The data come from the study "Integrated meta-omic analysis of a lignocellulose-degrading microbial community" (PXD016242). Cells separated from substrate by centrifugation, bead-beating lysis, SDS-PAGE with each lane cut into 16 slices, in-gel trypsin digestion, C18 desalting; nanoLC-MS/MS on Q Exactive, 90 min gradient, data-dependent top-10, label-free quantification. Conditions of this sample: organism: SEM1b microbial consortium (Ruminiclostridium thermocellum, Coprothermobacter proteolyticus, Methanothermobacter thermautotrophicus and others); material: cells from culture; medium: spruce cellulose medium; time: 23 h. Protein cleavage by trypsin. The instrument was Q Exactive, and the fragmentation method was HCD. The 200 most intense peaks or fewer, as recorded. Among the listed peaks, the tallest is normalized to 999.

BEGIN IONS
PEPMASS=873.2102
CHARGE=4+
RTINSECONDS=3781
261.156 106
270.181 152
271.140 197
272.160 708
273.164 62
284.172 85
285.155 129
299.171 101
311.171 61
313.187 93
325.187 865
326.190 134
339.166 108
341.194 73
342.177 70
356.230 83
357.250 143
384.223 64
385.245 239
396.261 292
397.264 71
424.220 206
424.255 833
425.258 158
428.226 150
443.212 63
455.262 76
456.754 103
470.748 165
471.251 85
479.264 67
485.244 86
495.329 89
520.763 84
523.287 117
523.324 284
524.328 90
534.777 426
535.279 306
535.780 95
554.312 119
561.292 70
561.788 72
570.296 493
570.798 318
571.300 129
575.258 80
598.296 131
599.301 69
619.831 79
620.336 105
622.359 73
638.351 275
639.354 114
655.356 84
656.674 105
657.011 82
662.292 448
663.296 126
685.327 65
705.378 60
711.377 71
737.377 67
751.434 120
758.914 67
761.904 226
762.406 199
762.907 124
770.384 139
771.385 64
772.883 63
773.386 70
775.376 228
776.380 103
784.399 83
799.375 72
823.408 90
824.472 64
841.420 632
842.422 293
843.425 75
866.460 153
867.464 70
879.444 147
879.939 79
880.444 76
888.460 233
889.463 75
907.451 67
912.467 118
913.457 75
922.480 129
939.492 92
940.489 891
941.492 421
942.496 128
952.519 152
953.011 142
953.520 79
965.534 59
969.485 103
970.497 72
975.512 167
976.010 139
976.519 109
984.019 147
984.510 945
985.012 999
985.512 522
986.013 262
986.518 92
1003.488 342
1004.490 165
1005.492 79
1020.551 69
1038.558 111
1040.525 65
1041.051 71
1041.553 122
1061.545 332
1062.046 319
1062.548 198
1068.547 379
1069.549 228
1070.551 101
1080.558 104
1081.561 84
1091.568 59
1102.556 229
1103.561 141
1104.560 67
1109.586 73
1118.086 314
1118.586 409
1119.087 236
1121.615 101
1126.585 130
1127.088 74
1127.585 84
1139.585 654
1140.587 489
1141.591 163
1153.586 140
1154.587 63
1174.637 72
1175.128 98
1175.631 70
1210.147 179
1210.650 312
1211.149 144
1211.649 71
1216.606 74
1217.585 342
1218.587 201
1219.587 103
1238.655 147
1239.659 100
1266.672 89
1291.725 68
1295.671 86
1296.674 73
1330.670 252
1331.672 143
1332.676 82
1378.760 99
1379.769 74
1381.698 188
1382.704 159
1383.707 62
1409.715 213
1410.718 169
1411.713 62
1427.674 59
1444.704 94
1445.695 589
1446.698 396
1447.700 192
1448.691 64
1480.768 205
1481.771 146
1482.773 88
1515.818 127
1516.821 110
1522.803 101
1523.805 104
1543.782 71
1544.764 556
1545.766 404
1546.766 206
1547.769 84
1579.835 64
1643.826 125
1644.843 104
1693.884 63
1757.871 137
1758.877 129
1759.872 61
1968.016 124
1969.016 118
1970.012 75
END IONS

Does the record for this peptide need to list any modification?
Yes, this peptide carries deamidation on N23 and oxidation on M29.

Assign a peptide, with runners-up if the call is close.
GVIFHTDAVQAVGNIPINVVDLN(deam)VDLLSM(ox)SGHK (confidence 99%)

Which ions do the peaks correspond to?
284.172: y2, 341.194: y3, 428.226: y4, 575.258: y5, 662.292: y6, 775.376: y7, 888.460: y8, 1003.488: y9, 1102.556: y10, 1217.585: y11, 1330.670: y12, 1445.695: y13, 1544.764: y14, 772.883: y14²⁺, 1643.826: y15, 1757.871: y16, 879.444: y16²⁺, 1968.016: y18, 984.510: y18²⁺, 656.674: y18³⁺, 1041.051: y19²⁺, 1126.585: y21²⁺, 270.181: b3, 554.312: b5, 655.356: b6, 770.384: b7, 841.420: b8, 940.489: b9, 470.748: b9²⁺, 1068.547: b10, 534.777: b10²⁺, 1139.585: b11, 570.296: b11²⁺, 1238.655: b12, 619.831: b12²⁺, 1295.671: b13, 1409.715: b14, 1522.803: b15, 761.904: b15²⁺, 598.296: y6-CH4SO, 711.377: y7-CH4SO, 939.492: y9-CH4SO, 1038.558: y10-CH4SO, 1153.586: y11-CH4SO, 1266.672: y12-CH4SO, 1381.698: y13-CH4SO, 1427.674: y13-H2O, 1480.768: y14-CH4SO, 1579.835: y15-CH4SO, 1693.884: y16-CH4SO, 975.512: y18-H2O²⁺, 823.408: b8-H2O, 922.480: b9-H2O, 561.292: b11-H2O²⁺, 561.788: b11-NH3²⁺, 271.140: internal VGN, 285.155: internal GNI, 299.171: internal AVQ, 313.187: internal NVV, 325.187: internal NIP, 342.177: internal AVGN, 384.223: internal VGNI, 424.255: internal PINV, 443.212: internal VDLN(deam), 523.324: internal PINVV, 638.351: internal PINVVD, 326.190: internal NIP M+1, 425.258: internal PINV M+1, 471.251: b9²⁺ M+1, 524.328: internal PINVV M+1, 535.279: b10²⁺ M+1, 535.780: b10²⁺ M+2, 570.798: b11²⁺ M+1, 571.300: b11²⁺ M+2, 599.301: y6-CH4SO M+1, 620.336: b12²⁺ M+1, 639.354: internal PINVVD M+1, 657.011: y18³⁺ M+1, 663.296: y6 M+1, 762.406: b15²⁺ M+1, 762.907: b15²⁺ M+2, 771.385: b7 M+1, 773.386: y14²⁺ M+1, 776.380: y7 M+1, 842.422: b8 M+1, 843.425: b8 M+2, 879.939: y16²⁺ M+1, 880.444: y16²⁺ M+2, 889.463: y8 M+1, 941.492: b9 M+1, 942.496: b9 M+2, 976.010: y18-H2O²⁺ M+1, 976.519: y18-H2O²⁺ M+2, 985.012: y18²⁺ M+1, 985.512: y18²⁺ M+2, 986.013: y18²⁺ M+3, 1004.490: y9 M+1, 1005.492: y9 M+2, 1041.553: y19²⁺ M+1, 1069.549: b10 M+1, 1070.551: b10 M+2, 1103.561: y10 M+1, 1104.560: y10 M+2, 1127.088: y21²⁺ M+1, 1127.585: y21²⁺ M+2, 1140.587: b11 M+1, 1141.591: b11 M+2, 1154.587: y11-CH4SO M+1, 1218.587: y11 M+1, 1219.587: y11 M+2, 1239.659: b12 M+1, 1296.674: b13 M+1, 1331.672: y12 M+1, 1332.676: y12 M+2, 1382.704: y13-CH4SO M+1, 1383.707: y13-CH4SO M+2, 1410.718: b14 M+1, 1411.713: b14 M+2, 1446.698: y13 M+1, 1447.700: y13 M+2, 1481.771: y14-CH4SO M+1, 1482.773: y14-CH4SO M+2, 1523.805: b15 M+1, 1545.766: y14 M+1, 1546.766: y14 M+2, 1547.769: y14 M+3, 1758.877: y16 M+1, 1759.872: y16 M+2, 1969.016: y18 M+1, 1970.012: y18 M+2

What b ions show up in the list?
b3, b5, b6, b7, b8, b9, b10, b11, b12, b13, b14 and b15.

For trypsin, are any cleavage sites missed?
No site was missed.

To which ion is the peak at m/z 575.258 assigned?
m/z 575.258 corresponds to y5, i.e. the last 5 residues (MSGHK), charge 1+.